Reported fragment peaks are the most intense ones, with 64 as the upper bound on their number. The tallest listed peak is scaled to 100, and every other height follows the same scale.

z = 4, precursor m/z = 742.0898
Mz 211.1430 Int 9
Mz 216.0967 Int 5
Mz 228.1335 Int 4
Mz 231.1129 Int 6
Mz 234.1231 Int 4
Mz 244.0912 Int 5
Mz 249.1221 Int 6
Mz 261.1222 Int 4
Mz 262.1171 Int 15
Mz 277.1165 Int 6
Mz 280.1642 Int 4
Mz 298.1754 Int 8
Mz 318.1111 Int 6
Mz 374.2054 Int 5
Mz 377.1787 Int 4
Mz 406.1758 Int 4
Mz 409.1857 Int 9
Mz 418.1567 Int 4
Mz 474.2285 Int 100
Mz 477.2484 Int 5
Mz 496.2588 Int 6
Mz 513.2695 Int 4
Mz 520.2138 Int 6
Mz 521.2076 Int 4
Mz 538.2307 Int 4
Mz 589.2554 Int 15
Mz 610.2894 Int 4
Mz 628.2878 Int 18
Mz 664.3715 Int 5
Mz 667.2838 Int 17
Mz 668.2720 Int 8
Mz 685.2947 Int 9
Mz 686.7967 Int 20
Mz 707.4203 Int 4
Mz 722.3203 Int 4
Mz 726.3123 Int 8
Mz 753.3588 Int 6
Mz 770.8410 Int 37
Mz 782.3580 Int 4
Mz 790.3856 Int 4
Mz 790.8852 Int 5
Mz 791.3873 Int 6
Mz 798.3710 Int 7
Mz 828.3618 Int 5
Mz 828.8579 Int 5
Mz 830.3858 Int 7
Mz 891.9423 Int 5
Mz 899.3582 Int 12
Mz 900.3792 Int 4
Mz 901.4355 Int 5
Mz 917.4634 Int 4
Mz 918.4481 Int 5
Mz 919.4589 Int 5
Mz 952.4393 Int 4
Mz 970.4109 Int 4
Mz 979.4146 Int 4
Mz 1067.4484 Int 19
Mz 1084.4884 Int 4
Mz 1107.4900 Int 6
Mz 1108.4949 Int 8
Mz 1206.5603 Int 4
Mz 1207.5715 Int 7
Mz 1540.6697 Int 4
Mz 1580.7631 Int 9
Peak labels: 377.18 -> y3 +SDR; 474.23 -> y4 +P; 589.26 -> y5 +D; 726.31 -> y6 +H; 686.80 -> y11^2; 722.32 -> y12^2 +A; 1540.67 -> y13 +P; 770.84 -> y13^2; 828.36 -> y14^2 +D; 979.41 -> y17^2 +SSQ; 1084.49 -> y19^2 +PL; 277.12 -> b2 +EF; 538.23 -> b4 +FN; 685.29 -> b5 +F; 798.37 -> b6 +L; 970.41 -> y17-H2O^2; 406.18 -> b3-H2O; 520.21 -> b4-H2O; 521.21 -> b4-NH3; 667.28 -> b5-H2O; 668.27 -> b5-NH3; 249.12 -> a2; 211.14 -> LP internal; 216.10 -> SQ internal; 234.12 -> FN-CO internal; 244.09 -> QD internal; 262.12 -> FN internal; 280.16 -> PLS-H2O internal; 298.18 -> PLS internal; 409.19 -> FFN internal; 418.16 -> SSQD internal; 628.29 -> PLSSQD internal; 664.37 -> PAPIRE internal; 828.86 -> y14^2 iso1
Proposed peptide: EFFNFLPLSSQDPAPIREC(triox)HDPSDR (0.85)
Matched intensity: 67%
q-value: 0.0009
Species: Mus musculus
Neutral mass: 2964.330 Da

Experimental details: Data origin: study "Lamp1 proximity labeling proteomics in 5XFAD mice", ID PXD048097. Species sampled: Mus musculus. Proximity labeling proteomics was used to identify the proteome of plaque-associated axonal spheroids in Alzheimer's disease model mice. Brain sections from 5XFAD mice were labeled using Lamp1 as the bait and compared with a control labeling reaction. Proteolysis: trypsin. Measured on Q Exactive (HCD).